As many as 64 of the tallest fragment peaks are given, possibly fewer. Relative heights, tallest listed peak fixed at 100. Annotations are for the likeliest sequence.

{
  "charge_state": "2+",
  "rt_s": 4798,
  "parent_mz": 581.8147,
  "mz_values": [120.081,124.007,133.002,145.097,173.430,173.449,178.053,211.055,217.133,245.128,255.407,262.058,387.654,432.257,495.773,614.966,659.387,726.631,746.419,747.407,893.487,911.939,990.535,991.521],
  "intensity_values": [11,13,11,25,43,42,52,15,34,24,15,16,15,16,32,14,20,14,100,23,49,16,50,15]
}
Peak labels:
432.257  y4
659.387  y6 +NI
746.419  y7 +S
893.487  y8 +F
990.535  y9 +P
495.773  y9++
245.128  y2-NH3
145.097  a2
120.081  immonium F
Candidate sequences:
#1 TAPFSNIAVSR - 99%
Modifications: none
Elemental formula: C51H83N15O16
Calculated monoisotopic mass: 1161.6142 Da
Matched intensity: 49%
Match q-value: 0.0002
Protein's organism: Mus musculus
Measured neutral mass: 1161.615 Da
Residues the ladder does not order: T1-A2, N6-I7, A8-R11

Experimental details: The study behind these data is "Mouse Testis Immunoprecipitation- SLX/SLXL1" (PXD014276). Sample source (organism): Mus musculus. Sample conditions: material: testis lysate; treatment: SLX/SLXL1 antibody immunoprecipitation. The protein sample was treated with trypsin for digestion. Precursors were fragmented using HCD.